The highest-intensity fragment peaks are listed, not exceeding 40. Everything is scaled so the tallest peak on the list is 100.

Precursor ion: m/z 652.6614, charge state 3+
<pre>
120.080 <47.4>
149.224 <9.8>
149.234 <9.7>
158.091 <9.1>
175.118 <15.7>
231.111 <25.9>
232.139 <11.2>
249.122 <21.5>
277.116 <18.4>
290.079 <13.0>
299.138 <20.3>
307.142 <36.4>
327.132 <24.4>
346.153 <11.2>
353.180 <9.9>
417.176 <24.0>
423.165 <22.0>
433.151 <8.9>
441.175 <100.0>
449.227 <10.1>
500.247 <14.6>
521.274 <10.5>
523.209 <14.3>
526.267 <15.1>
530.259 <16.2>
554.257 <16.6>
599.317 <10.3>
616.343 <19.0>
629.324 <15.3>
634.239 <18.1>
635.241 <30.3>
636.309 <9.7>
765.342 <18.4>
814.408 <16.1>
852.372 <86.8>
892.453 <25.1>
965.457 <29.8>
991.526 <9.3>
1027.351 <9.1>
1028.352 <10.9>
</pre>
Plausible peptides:
  QLQFVFEVISEDTIC[Carbamidomethyl]K: 0.99
Modifications: carbamidomethylation on C15
Molecular formula: C88H138N20O28S
Calculated mass: 1954.9710 Da
Precursor mass error: -4.4 ppm
Backbone bonds with an ion: 7 of 15
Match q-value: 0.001
Neutral mass: 1954.962 Da
Specificity: one end was not made by the enzyme
Residues the ladder does not order: Q1-V5, F6-E7, E11-D12, T13-I14, C15-K16
Annotation: {"imm. F": 120.080, "y2": 307.142, "b3-17": 353.180, "b4-17": 500.247, "y4": 521.274, "b5-17": 599.317, "b5": 616.343, "y6": 765.342, "y7": 852.372, "b7": 892.453, "y8": 965.457, "b8": 991.526}

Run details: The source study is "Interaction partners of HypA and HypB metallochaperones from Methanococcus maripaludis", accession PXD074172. Organism: Methanococcus maripaludis. Conditions of this sample: material: Strep-Tactin affinity-purified protein complexes. The protease used was trypsin. Acquisition was done on Orbitrap Fusion Lumos.